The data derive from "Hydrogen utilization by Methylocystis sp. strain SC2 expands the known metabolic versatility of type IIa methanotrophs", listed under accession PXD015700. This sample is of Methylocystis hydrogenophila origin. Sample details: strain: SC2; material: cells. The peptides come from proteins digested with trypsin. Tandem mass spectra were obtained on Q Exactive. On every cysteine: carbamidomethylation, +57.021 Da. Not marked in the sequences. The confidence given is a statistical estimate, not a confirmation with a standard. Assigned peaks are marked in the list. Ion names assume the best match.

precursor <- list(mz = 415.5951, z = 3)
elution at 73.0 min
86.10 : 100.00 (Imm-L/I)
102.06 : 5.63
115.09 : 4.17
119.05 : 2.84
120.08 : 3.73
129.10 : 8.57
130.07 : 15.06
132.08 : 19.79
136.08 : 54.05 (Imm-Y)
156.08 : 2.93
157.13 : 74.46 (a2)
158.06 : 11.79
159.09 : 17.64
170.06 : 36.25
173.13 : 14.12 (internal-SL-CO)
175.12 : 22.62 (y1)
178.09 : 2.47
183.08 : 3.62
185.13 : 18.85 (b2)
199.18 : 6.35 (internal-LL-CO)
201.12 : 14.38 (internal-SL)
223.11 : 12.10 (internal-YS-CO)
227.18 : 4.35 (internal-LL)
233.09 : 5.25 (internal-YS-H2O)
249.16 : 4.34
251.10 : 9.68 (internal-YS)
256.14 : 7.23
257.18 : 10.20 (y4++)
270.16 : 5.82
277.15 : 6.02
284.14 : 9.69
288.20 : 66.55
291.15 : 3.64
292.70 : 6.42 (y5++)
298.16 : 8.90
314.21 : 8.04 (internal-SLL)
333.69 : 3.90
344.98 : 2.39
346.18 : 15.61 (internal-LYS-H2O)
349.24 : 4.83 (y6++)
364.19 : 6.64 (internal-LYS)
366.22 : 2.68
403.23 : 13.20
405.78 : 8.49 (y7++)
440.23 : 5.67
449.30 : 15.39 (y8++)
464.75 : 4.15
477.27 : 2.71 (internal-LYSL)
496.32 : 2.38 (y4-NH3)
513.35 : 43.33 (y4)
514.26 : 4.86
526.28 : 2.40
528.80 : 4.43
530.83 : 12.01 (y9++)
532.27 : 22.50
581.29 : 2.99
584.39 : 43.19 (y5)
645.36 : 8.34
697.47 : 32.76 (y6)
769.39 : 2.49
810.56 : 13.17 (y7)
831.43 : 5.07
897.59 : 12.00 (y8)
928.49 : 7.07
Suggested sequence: ALYSLLAPIKR (near certain)
Modified residues: none | Calculated mass: 1243.7652 Da | Share of listed intensity explained: 63% | Source protein: Alpha-ketoacid dehydrogenase subunit beta (F7D13_12855, A0ABX6ELG1) | Position in protein: 281-291 | Order not fixed by the main ion series: A1-L2, P8-K10
Probable co-eluting peptide: WKPWLEDIR/3 at m/z 414.89, with 288.20 is y2, 403.23 is y3, 532.27 is y4, 645.36 is y5, 831.43 is y6, 928.49 is y7